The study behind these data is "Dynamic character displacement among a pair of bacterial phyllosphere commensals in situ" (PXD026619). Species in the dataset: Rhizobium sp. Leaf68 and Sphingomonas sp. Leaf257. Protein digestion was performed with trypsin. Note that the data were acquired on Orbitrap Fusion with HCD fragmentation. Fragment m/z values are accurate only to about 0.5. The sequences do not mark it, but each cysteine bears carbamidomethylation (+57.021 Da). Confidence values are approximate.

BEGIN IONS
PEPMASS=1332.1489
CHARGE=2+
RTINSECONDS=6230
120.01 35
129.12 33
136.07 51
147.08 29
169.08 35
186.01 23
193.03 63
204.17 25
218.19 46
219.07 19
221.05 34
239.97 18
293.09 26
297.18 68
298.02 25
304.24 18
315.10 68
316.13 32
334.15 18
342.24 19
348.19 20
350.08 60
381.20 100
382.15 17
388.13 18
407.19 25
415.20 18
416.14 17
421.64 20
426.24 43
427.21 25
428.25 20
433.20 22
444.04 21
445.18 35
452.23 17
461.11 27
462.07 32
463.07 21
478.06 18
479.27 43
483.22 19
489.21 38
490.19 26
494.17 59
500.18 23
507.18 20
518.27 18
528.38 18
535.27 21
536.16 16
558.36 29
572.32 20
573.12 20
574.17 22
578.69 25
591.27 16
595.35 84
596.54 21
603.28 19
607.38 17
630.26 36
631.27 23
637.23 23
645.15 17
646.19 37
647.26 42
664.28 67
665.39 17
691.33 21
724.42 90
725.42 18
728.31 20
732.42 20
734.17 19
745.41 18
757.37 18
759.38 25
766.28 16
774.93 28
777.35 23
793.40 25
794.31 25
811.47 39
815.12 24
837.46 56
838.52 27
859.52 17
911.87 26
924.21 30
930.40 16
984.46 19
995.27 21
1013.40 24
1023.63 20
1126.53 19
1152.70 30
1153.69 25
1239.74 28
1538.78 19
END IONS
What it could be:
#1 GYEGQEFSDIAAGVSPAFIETLYAK: almost certain
Modified residues: none; Molecular formula: C122H179N27O40; Monoisotopic mass: 2662.2803 Da; Explained intensity: 46%; Measured neutral mass: 2662.283 Da; Stretches of unproven order: G1-Y2, S8-D9, A12-V14, P16-A17
Peaks accounted for:
imm(F): 120.01
y1-H2O: 129.12
imm(Y): 136.07
y1: 147.08
a2: 193.03
y2: 218.19
b2: 221.05
b3: 350.08
y3: 381.20
y3 isotope: 382.15
b4: 407.19
y4: 494.17
a5: 507.18
b5-NH3: 518.27
b5: 535.27
y5: 595.35
y5 isotope: 596.54
b6-H2O: 646.19
b6-NH3: 647.26
b6: 664.28
b6 isotope: 665.39
y6: 724.42
y6 isotope: 725.42
y14++: 734.17
b7-H2O: 793.40
b7-NH3: 794.31
b7: 811.47
y7: 837.46
y7 isotope: 838.52
y8: 984.46
b9-H2O: 995.27
b9: 1013.40
b10: 1126.53
y10: 1152.70
y10 isotope: 1153.69
y11: 1239.74